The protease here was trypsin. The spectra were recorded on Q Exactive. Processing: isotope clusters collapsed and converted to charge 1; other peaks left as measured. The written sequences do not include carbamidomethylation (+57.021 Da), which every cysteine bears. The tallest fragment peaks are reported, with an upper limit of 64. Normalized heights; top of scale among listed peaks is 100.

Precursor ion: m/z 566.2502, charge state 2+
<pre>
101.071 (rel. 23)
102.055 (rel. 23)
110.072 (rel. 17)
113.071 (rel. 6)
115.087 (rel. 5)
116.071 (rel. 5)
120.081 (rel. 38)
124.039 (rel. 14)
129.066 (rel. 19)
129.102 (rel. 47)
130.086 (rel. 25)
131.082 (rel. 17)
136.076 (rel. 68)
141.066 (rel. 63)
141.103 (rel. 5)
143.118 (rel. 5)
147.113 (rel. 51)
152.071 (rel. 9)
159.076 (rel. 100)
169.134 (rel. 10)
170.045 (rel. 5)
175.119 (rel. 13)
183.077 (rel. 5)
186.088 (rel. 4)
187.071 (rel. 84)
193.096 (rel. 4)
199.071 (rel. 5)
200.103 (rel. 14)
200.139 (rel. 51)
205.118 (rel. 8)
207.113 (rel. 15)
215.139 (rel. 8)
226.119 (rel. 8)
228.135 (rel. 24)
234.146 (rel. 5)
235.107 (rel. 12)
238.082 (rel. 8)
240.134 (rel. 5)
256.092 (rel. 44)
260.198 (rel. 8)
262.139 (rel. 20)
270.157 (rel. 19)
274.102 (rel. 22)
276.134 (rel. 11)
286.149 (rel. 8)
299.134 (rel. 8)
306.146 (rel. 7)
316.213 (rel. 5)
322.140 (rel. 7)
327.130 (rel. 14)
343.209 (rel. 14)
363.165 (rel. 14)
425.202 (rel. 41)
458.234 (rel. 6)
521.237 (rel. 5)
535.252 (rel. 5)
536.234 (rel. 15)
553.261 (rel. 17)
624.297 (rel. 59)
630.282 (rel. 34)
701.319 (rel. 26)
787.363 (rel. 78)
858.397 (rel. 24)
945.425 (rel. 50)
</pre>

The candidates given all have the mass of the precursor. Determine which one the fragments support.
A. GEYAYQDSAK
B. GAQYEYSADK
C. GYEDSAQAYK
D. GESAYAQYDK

Candidate D.

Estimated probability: 0.99
Fragment matches: 159.076 = a2, 187.071 = b2, 787.363 = y6, 136.076 = Imm-Y, 624.297 = y5, 147.113 = y1, 945.425 = y8, 129.102 = y1-H2O, 256.092 = b3-H2O, 425.202 = y3, 130.086 = y1-NH3, 858.397 = y7, 101.071 = Imm-Q, 102.055 = Imm-E, 274.102 = b3, 262.139 = y2, 553.261 = y4, 536.234 = y4-NH3, 207.113 = int(AY-CO), 200.103 = int(AQ), 327.130 = b4-H2O, 363.165 = int(YAQ), 235.107 = int(AY), 306.146 = int(AYA), 322.140 = int(SAY), 535.252 = y4-H2O